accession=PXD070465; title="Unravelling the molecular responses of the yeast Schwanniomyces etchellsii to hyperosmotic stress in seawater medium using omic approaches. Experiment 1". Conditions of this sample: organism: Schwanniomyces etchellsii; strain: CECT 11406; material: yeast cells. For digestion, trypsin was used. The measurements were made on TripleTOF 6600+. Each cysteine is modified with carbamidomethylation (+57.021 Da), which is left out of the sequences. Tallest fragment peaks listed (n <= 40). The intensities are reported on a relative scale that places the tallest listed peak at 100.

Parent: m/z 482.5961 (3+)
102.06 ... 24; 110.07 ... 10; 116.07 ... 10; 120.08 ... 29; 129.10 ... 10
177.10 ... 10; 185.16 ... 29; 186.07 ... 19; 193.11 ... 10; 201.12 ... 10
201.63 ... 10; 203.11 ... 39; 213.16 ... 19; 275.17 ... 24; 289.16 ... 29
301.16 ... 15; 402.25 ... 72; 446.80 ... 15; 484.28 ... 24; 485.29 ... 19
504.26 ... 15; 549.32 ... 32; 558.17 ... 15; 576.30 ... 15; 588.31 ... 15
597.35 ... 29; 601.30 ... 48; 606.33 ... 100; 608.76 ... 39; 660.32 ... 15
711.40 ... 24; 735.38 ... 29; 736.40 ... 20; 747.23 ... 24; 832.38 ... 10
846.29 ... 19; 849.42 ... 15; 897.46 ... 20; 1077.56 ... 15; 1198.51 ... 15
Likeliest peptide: IVGVDINEGFLNR
Chance of being right: 0.99
Lower-ranked matches: -
Elemental formula: C64H104N18O20
Theoretical neutral mass: 1444.7674 Da
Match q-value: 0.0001
Neutral mass: 1444.766 Da
Order not shown by the fragments: I1-V2, G3-D5, N12-R13
Assigned peaks:
m/z 102.06: immonium E
m/z 120.08: immonium F
m/z 185.16: a2
m/z 201.63: y3++
m/z 213.16: b2
m/z 275.17: y4++
m/z 289.16: y2
m/z 402.25: y3
m/z 484.28: b5
m/z 549.32: y4
m/z 597.35: b6
m/z 606.33: y5
m/z 711.40: b7
m/z 735.38: y6
m/z 832.38: y7-NH3
m/z 849.42: y7
m/z 897.46: b9